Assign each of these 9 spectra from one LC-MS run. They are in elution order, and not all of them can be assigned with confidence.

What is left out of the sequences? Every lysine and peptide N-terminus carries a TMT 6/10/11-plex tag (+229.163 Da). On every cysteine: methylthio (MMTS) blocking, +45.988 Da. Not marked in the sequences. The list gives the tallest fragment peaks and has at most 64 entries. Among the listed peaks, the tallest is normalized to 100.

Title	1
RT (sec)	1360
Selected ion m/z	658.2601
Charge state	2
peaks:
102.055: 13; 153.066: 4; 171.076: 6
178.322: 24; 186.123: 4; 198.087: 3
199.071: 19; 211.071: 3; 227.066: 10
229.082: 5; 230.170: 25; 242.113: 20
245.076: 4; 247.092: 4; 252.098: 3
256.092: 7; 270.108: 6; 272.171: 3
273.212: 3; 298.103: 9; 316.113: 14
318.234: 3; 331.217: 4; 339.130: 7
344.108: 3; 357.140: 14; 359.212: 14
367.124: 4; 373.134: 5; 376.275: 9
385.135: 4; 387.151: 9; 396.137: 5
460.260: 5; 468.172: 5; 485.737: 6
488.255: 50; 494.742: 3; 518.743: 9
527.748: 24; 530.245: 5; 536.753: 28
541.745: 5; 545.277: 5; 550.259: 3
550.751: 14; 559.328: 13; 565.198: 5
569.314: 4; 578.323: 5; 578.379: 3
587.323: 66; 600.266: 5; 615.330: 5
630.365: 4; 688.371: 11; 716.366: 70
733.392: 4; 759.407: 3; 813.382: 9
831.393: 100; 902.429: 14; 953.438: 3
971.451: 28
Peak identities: none made
ID: no reliable match
Precursor neutral mass: 1314.506 Da

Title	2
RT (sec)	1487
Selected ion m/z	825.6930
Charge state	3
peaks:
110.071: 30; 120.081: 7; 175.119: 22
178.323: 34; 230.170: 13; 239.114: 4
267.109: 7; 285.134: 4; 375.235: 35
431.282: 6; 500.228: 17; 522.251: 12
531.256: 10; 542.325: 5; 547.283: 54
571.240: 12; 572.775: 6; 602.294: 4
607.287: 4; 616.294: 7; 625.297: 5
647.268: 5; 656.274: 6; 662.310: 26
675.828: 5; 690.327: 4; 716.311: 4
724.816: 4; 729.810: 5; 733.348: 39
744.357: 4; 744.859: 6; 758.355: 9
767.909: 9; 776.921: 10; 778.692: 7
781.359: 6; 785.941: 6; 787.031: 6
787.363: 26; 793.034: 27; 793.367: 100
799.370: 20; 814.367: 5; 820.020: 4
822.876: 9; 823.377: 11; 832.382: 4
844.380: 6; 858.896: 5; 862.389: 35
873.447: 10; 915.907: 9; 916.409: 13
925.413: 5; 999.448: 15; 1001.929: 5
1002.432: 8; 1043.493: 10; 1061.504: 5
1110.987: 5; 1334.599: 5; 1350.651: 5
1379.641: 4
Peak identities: none made
ID: unassigned
Precursor neutral mass: 2474.057 Da

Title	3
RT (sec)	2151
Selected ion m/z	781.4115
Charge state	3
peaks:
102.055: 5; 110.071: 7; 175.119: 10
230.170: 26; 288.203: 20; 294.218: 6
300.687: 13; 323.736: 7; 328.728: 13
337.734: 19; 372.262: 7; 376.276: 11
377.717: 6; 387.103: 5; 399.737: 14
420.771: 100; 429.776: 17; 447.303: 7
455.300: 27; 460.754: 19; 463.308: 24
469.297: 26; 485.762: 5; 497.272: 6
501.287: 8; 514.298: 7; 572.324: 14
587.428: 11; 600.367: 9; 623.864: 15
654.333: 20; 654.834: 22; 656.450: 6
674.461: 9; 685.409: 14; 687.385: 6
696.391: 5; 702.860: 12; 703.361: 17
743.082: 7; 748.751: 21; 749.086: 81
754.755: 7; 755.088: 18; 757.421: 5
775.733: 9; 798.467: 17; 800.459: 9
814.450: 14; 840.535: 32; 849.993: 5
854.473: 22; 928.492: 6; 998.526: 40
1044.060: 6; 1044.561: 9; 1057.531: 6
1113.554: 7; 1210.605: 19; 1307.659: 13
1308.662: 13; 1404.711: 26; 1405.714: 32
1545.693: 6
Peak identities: none made
ID: no reliable match
Precursor neutral mass: 2341.213 Da

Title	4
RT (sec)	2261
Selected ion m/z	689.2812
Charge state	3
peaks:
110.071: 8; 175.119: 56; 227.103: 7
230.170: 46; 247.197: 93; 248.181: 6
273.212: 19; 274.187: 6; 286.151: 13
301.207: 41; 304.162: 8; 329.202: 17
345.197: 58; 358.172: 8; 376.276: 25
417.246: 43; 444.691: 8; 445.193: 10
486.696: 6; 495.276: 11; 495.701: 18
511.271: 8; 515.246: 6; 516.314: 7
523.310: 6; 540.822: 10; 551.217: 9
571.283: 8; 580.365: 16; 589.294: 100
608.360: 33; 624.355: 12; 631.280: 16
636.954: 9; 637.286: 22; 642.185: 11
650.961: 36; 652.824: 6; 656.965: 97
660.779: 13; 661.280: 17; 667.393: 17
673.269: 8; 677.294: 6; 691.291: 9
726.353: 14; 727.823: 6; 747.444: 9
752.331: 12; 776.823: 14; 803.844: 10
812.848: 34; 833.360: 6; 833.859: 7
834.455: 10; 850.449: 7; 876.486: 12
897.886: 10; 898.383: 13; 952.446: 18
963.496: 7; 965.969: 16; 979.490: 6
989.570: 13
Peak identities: none made
ID: no confident match
Precursor neutral mass: 2064.822 Da

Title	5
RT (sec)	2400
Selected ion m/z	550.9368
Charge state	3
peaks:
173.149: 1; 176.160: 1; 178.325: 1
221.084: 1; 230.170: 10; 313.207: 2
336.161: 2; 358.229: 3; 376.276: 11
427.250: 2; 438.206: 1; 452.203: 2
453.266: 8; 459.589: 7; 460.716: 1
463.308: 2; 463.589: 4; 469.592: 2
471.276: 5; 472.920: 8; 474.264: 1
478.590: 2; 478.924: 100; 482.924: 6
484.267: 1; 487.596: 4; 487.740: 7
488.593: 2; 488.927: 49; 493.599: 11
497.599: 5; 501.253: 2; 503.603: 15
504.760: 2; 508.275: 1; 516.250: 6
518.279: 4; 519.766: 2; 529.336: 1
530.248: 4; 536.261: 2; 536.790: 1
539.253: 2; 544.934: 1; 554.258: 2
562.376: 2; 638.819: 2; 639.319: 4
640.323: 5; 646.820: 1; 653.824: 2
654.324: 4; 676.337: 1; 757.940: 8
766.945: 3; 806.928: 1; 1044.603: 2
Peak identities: none made
ID: no peptide assigned
Precursor neutral mass: 1649.789 Da

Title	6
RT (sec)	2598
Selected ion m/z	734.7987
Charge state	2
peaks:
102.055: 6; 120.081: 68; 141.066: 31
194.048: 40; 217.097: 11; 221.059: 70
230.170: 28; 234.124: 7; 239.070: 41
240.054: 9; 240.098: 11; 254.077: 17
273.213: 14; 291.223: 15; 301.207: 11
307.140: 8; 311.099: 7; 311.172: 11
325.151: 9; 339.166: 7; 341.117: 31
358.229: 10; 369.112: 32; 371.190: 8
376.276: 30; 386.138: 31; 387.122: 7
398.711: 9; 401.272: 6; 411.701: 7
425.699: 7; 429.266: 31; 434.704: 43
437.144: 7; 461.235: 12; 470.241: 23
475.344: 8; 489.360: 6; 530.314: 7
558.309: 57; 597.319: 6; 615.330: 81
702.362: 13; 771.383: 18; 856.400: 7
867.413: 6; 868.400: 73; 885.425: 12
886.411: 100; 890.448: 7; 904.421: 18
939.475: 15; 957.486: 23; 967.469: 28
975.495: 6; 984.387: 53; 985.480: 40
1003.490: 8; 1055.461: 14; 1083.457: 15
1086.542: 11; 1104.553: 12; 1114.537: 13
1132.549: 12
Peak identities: none made
ID: unknown
Precursor neutral mass: 1467.583 Da

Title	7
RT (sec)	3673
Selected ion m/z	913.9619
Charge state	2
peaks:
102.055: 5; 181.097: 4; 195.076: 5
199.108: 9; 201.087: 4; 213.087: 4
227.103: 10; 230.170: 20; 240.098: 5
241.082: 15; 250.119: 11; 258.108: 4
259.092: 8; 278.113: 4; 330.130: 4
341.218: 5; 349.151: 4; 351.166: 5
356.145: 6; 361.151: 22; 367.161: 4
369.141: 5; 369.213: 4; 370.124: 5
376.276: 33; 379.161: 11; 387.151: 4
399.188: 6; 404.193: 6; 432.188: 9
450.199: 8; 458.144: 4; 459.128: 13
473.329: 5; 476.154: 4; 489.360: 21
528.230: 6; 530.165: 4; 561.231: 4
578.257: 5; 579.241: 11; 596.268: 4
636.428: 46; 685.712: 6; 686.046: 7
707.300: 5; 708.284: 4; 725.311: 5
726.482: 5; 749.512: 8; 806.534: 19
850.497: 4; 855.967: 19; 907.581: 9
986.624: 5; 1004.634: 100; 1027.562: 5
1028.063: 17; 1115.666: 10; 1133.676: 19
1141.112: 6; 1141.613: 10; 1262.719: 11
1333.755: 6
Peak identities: none made
ID: none found
Precursor neutral mass: 1825.909 Da

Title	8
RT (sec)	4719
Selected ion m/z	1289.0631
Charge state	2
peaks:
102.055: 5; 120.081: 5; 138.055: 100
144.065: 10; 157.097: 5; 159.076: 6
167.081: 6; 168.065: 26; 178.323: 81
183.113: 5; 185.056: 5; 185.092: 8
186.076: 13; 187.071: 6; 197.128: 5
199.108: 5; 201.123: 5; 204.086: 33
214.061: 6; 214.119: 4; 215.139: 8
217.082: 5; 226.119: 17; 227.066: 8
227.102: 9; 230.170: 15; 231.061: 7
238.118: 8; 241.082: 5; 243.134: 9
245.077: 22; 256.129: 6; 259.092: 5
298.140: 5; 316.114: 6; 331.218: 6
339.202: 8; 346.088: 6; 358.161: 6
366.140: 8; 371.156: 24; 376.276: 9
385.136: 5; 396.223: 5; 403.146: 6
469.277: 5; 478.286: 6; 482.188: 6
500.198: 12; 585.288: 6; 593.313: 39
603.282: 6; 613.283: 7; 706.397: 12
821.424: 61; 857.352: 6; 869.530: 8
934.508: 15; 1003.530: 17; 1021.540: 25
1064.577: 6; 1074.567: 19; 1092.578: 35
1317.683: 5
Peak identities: none made
ID: no peptide assigned
Precursor neutral mass: 2576.112 Da

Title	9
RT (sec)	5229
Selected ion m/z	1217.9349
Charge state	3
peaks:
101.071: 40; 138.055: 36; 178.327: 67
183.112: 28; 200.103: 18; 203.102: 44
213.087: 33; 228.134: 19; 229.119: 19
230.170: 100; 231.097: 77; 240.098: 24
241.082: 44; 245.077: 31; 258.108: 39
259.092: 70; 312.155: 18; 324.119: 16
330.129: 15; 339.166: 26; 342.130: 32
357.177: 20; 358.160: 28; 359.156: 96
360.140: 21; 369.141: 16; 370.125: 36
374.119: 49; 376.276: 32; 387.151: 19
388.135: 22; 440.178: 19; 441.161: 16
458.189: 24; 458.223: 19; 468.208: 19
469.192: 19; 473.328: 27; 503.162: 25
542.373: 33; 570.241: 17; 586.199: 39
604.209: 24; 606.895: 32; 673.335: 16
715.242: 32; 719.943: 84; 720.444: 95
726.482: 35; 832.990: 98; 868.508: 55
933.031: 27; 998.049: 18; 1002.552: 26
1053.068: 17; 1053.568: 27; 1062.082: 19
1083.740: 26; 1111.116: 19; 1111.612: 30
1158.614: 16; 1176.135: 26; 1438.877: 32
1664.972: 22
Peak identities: none made
ID: unassigned
Precursor neutral mass: 3650.783 Da

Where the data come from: The sample was sourced from Mus musculus. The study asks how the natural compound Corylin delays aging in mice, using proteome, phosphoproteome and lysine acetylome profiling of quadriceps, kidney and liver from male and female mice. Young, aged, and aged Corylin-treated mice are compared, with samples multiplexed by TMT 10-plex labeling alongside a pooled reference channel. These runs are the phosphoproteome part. Digestion: trypsin. The mass spectrometer used for acquisition was Orbitrap Fusion Lumos.